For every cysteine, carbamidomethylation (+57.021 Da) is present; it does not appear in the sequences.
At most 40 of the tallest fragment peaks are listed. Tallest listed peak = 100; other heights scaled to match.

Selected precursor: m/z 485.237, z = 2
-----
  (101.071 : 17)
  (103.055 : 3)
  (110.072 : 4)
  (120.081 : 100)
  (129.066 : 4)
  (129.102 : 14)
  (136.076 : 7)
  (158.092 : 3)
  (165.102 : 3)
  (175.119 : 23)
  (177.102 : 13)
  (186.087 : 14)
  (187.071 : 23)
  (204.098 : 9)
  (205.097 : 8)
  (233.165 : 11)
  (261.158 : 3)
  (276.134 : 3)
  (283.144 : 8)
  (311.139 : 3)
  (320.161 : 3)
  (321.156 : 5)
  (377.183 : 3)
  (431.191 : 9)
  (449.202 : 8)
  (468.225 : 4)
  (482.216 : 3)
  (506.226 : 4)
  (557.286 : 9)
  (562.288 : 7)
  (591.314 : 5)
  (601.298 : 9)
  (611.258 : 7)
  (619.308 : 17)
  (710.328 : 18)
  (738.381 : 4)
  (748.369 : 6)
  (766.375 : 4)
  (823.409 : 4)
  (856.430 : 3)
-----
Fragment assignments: {"204.10": "y2", "320.16": "b2", "449.20": "b3", "562.29": "b4", "619.31": "b5", "766.38": "b6", "186.09": "y2-H2O", "187.07": "y2-NH3", "431.19": "b3-H2O", "601.30": "b5-H2O", "748.37": "b6-H2O", "591.31": "a5", "738.38": "a6", "177.10": "int. GF-CO", "205.10": "int. GF", "276.13": "int. FQ", "101.07": "immonium Q", "120.08": "immonium F", "136.08": "immonium Y"}
Suggested sequence: [Formyl]-YKELGFQG - 0.90
Share of listed intensity explained: 65%; Bond coverage: 5 of 7; Observed mass: 968.459 Da

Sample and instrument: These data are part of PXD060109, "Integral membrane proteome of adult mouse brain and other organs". The origin of the sample is Mus musculus. Sample details: genotype: wild type; material: heart; extract: integral membrane fraction (carbonate-extracted); time: adult. The protein sample was treated with trypsin for digestion.